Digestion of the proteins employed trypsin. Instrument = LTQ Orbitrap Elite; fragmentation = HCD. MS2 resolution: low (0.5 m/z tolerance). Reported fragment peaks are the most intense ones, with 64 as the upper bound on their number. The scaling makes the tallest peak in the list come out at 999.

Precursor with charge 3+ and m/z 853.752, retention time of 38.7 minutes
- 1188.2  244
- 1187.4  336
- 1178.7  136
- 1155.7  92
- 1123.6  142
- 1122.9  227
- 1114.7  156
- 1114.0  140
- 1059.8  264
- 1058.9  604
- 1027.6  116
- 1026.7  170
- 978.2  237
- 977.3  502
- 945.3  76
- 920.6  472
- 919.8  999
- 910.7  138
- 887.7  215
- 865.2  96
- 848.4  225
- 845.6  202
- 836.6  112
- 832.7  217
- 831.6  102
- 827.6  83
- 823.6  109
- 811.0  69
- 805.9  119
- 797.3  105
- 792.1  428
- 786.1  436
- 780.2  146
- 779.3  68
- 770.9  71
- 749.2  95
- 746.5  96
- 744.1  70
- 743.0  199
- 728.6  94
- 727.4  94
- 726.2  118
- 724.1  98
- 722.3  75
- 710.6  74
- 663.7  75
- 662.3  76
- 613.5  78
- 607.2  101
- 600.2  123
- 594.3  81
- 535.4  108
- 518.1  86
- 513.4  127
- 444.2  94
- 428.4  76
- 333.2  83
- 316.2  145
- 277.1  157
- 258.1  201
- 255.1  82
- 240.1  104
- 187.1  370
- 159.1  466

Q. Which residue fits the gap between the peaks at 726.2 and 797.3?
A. Delta = 71.1; match: alanine (A) (residue mass 71.0).

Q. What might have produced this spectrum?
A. SVEQYDPATDKWITKAPM[Oxidation]TYAK
P(correct): 99%

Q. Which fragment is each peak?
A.
919.8 → y16²⁺
1058.9 → y18²⁺
977.3 → y17²⁺
159.1 → immonium W
792.1 → y20³⁺
187.1 → b2
1187.4 → y20²⁺
1122.9 → y19²⁺
1026.7 → y9
316.2 → b3
726.2 → y6
1027.6 → y9 isotope
797.3 → y7
607.2 → b5
444.2 → b4
613.5 → y16³⁺
663.7 → y11²⁺
722.3 → b6
779.3 → y7-H2O

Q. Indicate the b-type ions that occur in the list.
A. b2, b3, b4, b5 and b6.

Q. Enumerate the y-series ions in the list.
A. y6, y7, y9, y11, y16, y17, y18, y19 and y20.

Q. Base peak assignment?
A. That peak, m/z 919.8, is y16²⁺: the last 16 residues (PATDKWITKAPMTYAK), charge 2+.

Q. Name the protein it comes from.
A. Kelch repeat protein (Ccel_0108, B8I4E2, Ruminiclostridium cellulolyticum), residues 71 to 92.